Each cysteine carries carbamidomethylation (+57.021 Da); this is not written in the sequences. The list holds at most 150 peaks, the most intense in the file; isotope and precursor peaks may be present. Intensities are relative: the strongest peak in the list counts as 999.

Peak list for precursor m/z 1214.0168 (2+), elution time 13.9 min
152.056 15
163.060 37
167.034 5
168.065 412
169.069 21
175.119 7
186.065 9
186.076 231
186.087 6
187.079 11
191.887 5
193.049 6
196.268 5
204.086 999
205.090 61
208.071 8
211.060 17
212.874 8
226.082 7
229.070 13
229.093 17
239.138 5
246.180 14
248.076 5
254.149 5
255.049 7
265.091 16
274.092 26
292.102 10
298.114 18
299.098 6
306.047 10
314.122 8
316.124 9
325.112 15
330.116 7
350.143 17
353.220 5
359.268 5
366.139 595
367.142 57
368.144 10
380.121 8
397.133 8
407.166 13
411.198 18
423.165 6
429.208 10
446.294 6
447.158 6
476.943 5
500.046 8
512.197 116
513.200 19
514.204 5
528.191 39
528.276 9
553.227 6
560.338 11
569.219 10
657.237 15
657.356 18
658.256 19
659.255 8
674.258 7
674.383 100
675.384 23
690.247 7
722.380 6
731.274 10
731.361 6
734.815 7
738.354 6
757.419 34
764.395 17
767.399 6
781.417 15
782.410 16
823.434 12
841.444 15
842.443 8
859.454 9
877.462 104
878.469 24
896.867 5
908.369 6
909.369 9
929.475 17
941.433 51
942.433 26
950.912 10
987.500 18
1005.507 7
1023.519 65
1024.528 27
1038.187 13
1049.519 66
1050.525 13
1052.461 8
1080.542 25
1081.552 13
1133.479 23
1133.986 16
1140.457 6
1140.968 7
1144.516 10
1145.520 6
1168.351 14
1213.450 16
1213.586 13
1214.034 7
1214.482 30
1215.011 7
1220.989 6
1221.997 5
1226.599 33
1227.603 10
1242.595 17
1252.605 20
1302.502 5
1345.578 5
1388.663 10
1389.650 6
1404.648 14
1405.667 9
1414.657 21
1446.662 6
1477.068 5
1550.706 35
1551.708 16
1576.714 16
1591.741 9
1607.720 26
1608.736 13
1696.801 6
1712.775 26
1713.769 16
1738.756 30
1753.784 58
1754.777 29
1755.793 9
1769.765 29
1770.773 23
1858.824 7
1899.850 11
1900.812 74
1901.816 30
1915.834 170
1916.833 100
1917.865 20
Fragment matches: 246.18 y2 +VK, 560.34 y5 +NLS, 229.09 b3 +GGN, 429.21 b5 +LS, 411.20 b5-H2O, 168.07 HexNAc-2H2O, 186.08 HexNAc-H2O, 204.09 HexNAc, 366.14 HexHexNAc, 512.20 HexHexNAcFuc, 528.19 Hex2HexNAc, 674.38 Y0, 877.46 Y1, 1023.52 Y1+Fuc, 1080.54 Y2, 1226.60 Y2+Fuc, 1242.60 Y3, 1404.65 Y4, 169.07 HexNAc-2H2O iso1, 187.08 HexNAc-H2O iso1, 205.09 HexNAc iso1, 367.14 HexHexNAc iso1, 368.14 HexHexNAc iso2, 513.20 HexHexNAcFuc iso1, 514.20 HexHexNAcFuc iso2, 675.38 Y0 iso1, 878.47 Y1 iso1, 1024.53 Y1+Fuc iso1, 1081.55 Y2 iso1, 1227.60 Y2+Fuc iso1
Best candidate: GGNLSVK with an N-glycan of about 1753 Da, composition not settled
How sure: fairly confident

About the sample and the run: Digested with trypsin. Fragmentation used: HCD.